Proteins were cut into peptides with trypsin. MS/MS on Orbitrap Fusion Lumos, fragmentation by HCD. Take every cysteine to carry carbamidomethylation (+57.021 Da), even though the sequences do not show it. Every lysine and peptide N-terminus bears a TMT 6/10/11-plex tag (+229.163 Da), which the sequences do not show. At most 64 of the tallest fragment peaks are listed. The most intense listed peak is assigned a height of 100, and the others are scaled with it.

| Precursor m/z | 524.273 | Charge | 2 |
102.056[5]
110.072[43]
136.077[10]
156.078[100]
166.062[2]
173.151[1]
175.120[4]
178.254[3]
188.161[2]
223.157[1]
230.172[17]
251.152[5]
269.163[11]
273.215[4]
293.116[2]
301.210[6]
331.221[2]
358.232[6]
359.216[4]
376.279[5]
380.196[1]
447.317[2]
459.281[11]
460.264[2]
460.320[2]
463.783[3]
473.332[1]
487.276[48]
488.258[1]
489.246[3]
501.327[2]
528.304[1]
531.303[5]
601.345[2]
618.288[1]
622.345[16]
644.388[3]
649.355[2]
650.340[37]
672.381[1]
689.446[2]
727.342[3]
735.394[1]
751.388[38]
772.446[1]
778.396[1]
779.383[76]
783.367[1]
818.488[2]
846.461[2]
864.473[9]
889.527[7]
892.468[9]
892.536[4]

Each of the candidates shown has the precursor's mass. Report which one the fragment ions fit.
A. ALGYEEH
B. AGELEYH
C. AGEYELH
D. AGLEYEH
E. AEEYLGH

Answer: C (AGEYELH).

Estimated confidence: 0.98
Assigned peaks: imm. E 102.06 | imm. H 110.07 | imm. Y 136.08 | y1 156.08 | intact tag 230.17 | y2-H2O 251.15 | y2 269.16 | a1 273.22 | int EY 293.12 | b1 301.21 | b2 358.23 | y3-H2O 380.20 | a3 459.28 | b3 487.28 | a4 622.35 | b4 650.34 | a5 751.39 | b5 779.38 | a6 864.47 | b6 892.47